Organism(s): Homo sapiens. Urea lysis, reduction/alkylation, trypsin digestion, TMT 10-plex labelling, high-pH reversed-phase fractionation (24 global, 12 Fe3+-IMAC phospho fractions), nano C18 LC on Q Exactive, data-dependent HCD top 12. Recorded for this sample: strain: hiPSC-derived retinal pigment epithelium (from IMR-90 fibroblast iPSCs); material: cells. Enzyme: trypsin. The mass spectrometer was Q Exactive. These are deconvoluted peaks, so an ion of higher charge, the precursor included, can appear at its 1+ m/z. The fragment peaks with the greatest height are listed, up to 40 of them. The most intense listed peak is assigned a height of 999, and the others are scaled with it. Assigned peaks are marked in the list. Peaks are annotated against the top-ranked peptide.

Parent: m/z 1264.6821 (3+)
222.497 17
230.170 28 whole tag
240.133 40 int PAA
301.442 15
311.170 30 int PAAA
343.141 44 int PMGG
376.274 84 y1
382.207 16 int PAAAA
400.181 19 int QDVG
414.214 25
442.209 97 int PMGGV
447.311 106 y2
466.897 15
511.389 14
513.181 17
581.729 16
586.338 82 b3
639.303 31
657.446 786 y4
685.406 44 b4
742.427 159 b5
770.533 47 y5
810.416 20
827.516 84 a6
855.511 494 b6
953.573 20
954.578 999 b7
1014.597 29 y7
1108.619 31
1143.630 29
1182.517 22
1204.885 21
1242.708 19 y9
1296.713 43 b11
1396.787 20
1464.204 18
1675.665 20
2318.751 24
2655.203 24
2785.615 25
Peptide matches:
* (tmt)-IQDVGLVPMGGVMSGAVPAAAAQEAVEEDIPIAK(tmt) (90%)
Calculated mass: 3791.0255 Da; Share of listed intensity explained: 88%; Cleavages seen: 12 of 33; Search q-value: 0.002; Protein match: Large ribosomal subunit protein bL12m (MRPL12, P52815); Protein positions: 92-125; Species: Homo sapiens; Observed mass: 3791.024 Da